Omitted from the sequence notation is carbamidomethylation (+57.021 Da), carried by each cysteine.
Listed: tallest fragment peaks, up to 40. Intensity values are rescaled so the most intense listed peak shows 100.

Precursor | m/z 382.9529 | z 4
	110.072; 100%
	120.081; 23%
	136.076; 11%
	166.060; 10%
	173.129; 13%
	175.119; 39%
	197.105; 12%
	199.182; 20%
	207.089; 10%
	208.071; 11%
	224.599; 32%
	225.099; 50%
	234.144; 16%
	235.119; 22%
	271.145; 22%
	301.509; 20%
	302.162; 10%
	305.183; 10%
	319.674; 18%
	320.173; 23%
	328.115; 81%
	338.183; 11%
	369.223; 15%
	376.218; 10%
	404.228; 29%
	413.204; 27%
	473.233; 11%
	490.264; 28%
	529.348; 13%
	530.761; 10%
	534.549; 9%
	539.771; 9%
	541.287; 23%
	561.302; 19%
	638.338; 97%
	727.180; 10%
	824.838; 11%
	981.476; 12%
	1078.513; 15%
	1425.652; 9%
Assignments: imm. H = 110.072 | y_1 = 175.119 | int(SH-CO) = 197.105 | a_2 = 199.182 | int(SH-H2O) = 207.089 | int(SH) = 225.099 | int(HP) = 235.119 | y_4++ = 271.145 | y_5++ = 319.674 | int(LSH-H2O) = 320.173 | int(PDD) = 328.115 | int(LSH) = 338.183 | y_6++ = 376.218 | y_3 = 404.228 | y_9-H2O++ = 530.761 | y_9++ = 539.771 | y_4 = 541.287 | y_5 = 638.338 | y_8 = 981.476
Proposed peptide: LLSHPDDIPHTQR (very strong)
Formula: C66H105N21O21
Theoretical neutral mass: 1527.7794 Da
Error: +2.0 ppm
Explained intensity: 65%
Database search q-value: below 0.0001
Order not fixed by the main ion series: L1-H4, T11-Q12

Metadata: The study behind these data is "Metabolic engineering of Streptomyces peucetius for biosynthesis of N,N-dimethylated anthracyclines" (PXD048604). The sample originates from Streptomyces peucetius subsp. caesius. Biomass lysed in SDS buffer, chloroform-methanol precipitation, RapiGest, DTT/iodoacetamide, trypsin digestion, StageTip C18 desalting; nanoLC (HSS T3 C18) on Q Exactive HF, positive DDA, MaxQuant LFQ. Digestion: trypsin. Tandem mass spectra were obtained on Q Exactive HF by means of HCD fragmentation.